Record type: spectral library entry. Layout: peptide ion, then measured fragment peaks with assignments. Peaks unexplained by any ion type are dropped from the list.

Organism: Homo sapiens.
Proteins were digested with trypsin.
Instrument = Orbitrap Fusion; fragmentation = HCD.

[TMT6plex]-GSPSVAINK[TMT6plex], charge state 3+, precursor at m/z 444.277
    157.133	10.4 <AI-CO internal>
    185.128	2.9 <AI internal>
    230.170	23.3 <tag ion>
    287.191	1.9 <b(1)>
    302.205	1.3 <y(3)^2>
    346.228	1.9 <a(2)>
    374.223	14.4 <b(2)>
    376.275	27.8 <y(1)>
    473.291	12.6 <y(2)-NH3>
    490.318	100.0 <y(2)>
    530.313	8.8 <a(4)>
    540.298	39.5 <b(4)-H2O>
    558.308	62.9 <b(4)>
    586.376	2.6 <y(3)-NH3>
    603.403	30.5 <y(3)>
    629.383	23.7 <a(5)>
    639.367	4.5 <b(5)-H2O>
    657.377	55.6 <b(5)>
    674.440	16.9 <y(4)>
    700.419	8.8 <a(6)>
    728.414	47.4 <b(6)>
    841.498	1.2 <b(7)>
Estimated confidence: 99%

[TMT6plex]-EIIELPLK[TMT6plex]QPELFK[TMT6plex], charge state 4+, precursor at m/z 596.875
    102.055	6.8 <imm E>
    120.081	27.2 <imm F>
    227.103	8.6 <PE internal>
    230.170	22.4 <tag ion>
    359.213	7.0 <b(1)>
    376.275	38.7 <y(1)>
    431.766	8.2 <y(5)^2>
    472.297	17.2 <b(2)>
    486.323	6.3 <K[TMT6plex]Q internal>
    519.997	8.9 <y(9)^3>
    523.344	35.9 <y(2)>
    568.403	15.0 <PLK[TMT6plex] internal>
    585.381	22.4 <b(3)>
    636.429	23.3 <y(3)>
    674.426	17.1 <y(7)^2>
    686.432	6.5 <a(4)>
    696.462	15.3 <PLK[TMT6plex]Q internal>
    697.956	16.0 <b(8)^2>
    698.458	18.3 <b(8)^2 M+1>
    714.424	100.0 <b(4)>
    730.970	6.7 <y(8)^2>
    761.985	20.3 <b(9)^2>
    765.470	10.5 <y(4)>
    770.979	7.3 <y(9)-NH3^2>
    779.493	51.6 <y(9)^2>
    827.509	39.7 <b(5)>
    862.525	34.0 <y(5)>
    875.033	8.3 <b(11)^2>
    922.558	5.8 <PLK[TMT6plex]QPE internal>
Estimated confidence: 99%